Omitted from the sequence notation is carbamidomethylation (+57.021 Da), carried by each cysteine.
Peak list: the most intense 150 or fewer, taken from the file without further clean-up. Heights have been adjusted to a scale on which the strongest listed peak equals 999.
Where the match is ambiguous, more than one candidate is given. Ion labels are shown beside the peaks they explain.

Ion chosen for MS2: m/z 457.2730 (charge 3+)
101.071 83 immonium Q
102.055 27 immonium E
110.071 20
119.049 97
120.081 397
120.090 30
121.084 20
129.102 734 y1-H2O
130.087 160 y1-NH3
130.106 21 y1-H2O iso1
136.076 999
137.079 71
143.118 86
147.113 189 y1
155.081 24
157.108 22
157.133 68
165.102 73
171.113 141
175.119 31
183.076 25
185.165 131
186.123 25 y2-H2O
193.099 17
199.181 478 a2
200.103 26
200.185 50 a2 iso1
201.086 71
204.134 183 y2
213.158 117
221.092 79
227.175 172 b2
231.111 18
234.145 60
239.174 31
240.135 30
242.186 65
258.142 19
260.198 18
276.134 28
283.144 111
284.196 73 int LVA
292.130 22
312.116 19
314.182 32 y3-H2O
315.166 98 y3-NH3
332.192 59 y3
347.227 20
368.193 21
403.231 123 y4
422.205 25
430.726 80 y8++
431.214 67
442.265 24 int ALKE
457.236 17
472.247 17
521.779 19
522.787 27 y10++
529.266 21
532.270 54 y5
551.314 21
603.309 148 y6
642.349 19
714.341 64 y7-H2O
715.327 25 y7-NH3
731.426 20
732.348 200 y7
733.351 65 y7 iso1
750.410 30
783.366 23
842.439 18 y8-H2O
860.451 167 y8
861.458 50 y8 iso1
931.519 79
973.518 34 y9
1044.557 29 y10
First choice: ILVALKEAEAQGK (0.99)
Modified residues: none; Intensity explained: 51%; Backbone bonds with an ion: 11 of 12; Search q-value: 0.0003

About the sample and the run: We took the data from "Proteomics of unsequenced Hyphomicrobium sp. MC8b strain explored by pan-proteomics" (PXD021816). Biological source: Hyphomicrobium sp. MC8b. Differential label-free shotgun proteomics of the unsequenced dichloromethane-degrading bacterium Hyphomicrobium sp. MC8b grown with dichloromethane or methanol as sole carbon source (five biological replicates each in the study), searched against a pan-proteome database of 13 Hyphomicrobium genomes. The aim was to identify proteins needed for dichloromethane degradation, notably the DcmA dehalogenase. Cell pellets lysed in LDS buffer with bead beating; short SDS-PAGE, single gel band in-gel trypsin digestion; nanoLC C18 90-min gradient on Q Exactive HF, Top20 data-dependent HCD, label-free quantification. Sample conditions: strain: MC8b; material: cells; medium: mineral minimal medium; time: exponential phase; genome: PRJEB40967. The protease used was trypsin. Note that the instrument was Q Exactive HF.